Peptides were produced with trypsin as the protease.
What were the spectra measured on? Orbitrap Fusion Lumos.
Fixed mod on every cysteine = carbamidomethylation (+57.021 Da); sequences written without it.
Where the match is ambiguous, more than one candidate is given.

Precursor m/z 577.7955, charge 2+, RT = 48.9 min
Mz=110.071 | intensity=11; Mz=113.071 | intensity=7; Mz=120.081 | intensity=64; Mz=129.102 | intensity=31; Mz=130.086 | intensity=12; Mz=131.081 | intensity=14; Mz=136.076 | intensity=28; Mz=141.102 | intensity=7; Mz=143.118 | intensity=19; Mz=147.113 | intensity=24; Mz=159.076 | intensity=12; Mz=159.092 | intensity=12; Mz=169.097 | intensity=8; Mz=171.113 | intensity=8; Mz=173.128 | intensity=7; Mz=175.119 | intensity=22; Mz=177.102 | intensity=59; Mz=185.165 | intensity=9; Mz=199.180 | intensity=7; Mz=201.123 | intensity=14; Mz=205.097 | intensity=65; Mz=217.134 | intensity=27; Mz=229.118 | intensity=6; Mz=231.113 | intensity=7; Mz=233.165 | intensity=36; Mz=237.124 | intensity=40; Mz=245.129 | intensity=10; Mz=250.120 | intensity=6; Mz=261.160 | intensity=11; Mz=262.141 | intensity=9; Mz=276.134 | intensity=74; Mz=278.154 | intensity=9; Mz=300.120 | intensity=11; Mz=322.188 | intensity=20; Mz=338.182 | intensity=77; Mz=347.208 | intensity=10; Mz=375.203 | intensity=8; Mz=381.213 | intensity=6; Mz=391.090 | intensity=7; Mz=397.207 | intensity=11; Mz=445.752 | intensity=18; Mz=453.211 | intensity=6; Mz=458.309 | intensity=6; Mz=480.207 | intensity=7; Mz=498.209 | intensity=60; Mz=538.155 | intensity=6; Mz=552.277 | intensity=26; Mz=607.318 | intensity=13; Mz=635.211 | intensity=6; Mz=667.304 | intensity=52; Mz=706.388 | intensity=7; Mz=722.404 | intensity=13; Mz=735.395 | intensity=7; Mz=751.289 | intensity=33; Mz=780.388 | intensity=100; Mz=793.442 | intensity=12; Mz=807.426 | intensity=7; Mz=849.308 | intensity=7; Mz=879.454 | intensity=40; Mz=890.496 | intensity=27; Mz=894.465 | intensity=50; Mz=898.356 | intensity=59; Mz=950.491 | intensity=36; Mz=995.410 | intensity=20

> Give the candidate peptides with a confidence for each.
GFAVLDVN(+0.98)YR - confident

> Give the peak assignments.
175.119,y1
338.182,y2
453.211,y3
552.277,y4
667.304,y5
780.388,y6
879.454,y7
950.491,y8
205.097,b2
276.134,b3
375.203,b4
177.102,a2
347.208,a4
143.118,internal AV-28
171.113,internal AV
201.123,internal LD-28
229.118,internal LD
120.081,imm(F)
136.076,imm(Y)

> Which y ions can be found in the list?
y1, y2, y3, y4, y5, y6, y7 and y8.

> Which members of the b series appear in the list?
b2, b3 and b4.

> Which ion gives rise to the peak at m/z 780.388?
The peak at m/z 780.388 comes from y6, that is, the last 6 residues (LDVNYR), charge 1+.